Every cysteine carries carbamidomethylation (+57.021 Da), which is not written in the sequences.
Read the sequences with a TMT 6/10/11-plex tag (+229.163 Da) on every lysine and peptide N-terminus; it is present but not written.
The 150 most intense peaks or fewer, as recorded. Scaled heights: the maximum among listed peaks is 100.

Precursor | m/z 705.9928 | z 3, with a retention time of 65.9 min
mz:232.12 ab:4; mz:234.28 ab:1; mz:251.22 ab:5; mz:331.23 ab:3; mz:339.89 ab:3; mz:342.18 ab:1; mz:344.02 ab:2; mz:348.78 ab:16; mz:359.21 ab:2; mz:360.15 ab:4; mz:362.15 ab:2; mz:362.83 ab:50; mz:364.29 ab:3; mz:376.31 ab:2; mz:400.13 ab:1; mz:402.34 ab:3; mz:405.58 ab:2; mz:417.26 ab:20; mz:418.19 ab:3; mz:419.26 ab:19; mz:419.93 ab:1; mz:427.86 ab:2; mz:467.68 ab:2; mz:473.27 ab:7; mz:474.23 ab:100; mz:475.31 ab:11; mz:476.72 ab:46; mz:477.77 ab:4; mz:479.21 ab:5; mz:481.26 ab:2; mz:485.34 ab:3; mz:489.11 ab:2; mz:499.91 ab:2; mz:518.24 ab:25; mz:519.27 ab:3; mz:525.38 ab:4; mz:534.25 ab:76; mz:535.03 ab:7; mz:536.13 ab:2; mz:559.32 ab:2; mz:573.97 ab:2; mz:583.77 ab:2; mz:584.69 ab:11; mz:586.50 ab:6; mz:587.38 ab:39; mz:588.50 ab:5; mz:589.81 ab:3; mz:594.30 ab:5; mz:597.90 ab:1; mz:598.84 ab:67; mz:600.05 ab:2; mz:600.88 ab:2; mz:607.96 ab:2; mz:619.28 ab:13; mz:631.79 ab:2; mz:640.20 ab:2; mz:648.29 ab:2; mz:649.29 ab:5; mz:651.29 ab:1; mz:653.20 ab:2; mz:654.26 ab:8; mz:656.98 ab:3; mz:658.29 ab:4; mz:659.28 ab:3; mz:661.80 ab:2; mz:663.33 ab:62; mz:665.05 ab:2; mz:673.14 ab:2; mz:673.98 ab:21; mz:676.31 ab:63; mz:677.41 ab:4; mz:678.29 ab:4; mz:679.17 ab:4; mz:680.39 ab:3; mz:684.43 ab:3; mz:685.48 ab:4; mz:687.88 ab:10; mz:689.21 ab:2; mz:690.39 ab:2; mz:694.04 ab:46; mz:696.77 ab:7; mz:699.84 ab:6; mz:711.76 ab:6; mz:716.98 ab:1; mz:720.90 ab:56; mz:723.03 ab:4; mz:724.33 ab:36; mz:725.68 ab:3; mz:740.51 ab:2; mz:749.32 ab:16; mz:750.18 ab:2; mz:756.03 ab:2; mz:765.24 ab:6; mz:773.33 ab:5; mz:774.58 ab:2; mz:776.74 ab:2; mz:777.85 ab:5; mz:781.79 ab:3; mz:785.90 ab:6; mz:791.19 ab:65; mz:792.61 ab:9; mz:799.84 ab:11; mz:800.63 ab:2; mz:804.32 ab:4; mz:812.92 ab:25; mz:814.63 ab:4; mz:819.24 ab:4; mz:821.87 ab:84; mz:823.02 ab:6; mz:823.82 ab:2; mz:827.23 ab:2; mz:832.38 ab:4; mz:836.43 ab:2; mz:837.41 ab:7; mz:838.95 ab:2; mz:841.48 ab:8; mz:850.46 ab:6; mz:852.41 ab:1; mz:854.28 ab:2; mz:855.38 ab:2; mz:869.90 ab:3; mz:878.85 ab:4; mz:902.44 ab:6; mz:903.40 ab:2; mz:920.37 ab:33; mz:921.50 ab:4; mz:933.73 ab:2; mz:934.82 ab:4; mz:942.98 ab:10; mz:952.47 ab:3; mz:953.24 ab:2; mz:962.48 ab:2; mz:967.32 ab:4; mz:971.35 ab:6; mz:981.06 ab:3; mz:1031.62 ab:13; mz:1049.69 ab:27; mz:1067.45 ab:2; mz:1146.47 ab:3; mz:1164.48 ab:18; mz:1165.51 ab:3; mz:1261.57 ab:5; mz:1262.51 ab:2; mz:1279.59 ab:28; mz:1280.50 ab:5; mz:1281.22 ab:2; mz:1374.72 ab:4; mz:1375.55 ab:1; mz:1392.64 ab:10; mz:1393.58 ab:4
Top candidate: EDLHLDDEEDGTTGQGR - 99%
Modifications: only the fixed ones
Molecular formula: C82[13C]4H135N24[15N]O37
Calculated monoisotopic mass: 2114.9555 Da
Precursor mass error: +0.5 ppm
Matched intensity: 67%
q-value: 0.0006
Protein: Pentatricopeptide repeat domain-containing protein 1 (PAPYR_2893, A0ABQ8UNC0)
Residues: 230-246
Order taken from the database: E1-D2, G16-R17
Ion assignments: 232.12 = y2, 331.23 = a1, 360.15 = y3, 362.83 = b4^2+, 417.26 = y4, 418.19 = y4 M+1, 419.26 = b5^2+, 474.23 = b2, 475.31 = b2 M+1, 476.72 = b6^2+, 518.24 = y5, 519.27 = y5 M+1, 534.25 = b7^2+, 559.32 = a3, 587.38 = b3, 588.50 = b3 M+1, 598.84 = b8^2+, 619.28 = y6, 658.29 = y7-18, 663.33 = b9^2+, 676.31 = y7, 677.41 = y7 M+1, 687.88 = y13-18^2+, 696.77 = y13^2+, 720.90 = b10^2+, 724.33 = b4, 749.32 = b11^2+, 799.84 = b12^2+, 812.92 = y15-18^2+, 821.87 = y15^2+, 837.41 = b5, 841.48 = b13-18^2+, 850.46 = b13^2+, 920.37 = y9, 921.50 = y9 M+1, 942.98 = b15^2+, 952.47 = b6, 1067.45 = b7, 1164.48 = y11, 1165.51 = y11 M+1, 1279.59 = y12, 1280.50 = y12 M+1, 1392.64 = y13, 1393.58 = y13 M+1

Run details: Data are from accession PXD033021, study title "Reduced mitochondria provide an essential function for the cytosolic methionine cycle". This sample is of Paratrimastix pyriformis origin. Recorded for this sample: material: cells; tmt channels: differential centrifugation subcellular fractions (LOPIT). Proteolysis was carried out with trypsin. Instrument = Orbitrap Fusion; fragmentation = CID. Fragments were measured at unit resolution, so match them within 0.5 m/z.